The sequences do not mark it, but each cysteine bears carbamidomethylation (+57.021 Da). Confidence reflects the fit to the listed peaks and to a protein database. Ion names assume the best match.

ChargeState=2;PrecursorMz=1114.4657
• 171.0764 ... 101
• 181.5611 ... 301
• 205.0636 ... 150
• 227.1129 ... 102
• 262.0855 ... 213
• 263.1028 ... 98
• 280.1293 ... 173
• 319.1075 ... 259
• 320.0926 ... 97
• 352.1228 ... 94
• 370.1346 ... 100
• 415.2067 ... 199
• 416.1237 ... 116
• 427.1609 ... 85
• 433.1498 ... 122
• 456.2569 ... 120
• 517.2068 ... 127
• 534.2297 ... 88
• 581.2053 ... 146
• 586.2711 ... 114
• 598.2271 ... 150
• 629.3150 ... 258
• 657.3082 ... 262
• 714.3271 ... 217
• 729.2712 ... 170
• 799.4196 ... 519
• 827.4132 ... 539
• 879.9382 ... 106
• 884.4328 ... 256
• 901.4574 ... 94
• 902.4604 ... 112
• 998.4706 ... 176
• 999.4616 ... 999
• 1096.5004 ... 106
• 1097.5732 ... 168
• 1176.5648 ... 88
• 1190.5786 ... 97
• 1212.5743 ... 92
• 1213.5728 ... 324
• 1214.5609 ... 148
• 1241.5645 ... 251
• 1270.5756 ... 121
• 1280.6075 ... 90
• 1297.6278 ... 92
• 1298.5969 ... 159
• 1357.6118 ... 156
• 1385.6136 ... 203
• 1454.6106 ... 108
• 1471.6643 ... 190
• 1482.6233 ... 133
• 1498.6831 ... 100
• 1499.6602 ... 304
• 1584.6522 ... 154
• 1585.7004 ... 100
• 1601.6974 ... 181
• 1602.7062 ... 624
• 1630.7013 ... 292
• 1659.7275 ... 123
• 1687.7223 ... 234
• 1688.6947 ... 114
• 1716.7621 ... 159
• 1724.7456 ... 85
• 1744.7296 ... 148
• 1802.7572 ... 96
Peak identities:
  280.13 y2
  427.16 y3
  598.23 y6
  729.27 y7
  415.21 b4
  586.27 b7
  657.31 b8
  714.33 b9
  827.41 b10
  884.43 b11
  999.46 b12
  1241.56 b14
  1298.60 b15
  1385.61 b16
  1499.66 b17
  1630.70 b18
  1687.72 b19
  1744.73 b20
  263.10 y2-NH3
  534.23 y6-CH4SO
  581.21 y6-NH3
  1482.62 b17-NH3
  629.32 a8
  799.42 a10
  1213.57 a14
  1471.66 a17
  1602.71 a18
  1659.73 a19
  205.06 internal GM[Oxidation]
  262.09 internal M[Oxidation]N
  319.11 internal GM[Oxidation]N
Best match: GNSRGGGAGLGN[Deamidated]NQGSNMGGGM[Oxidation]NF (favoured); alternatively GNSRGGGAGLGNN[Deamidated]QGSNMGGGM[Oxidation]NF (outside chance); alternatively GNSRGGGAGLGNNQ[Deamidated]GSNMGGGM[Oxidation]NF (outside chance)
Organism: Homo sapiens
Measured neutral mass: 2226.917 Da

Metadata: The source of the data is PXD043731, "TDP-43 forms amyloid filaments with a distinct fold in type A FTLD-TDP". Sample origin: Homo sapiens. The protein sample was treated with chymotrypsin for digestion. Fragmentation by HCD; spectra measured on Orbitrap Eclipse.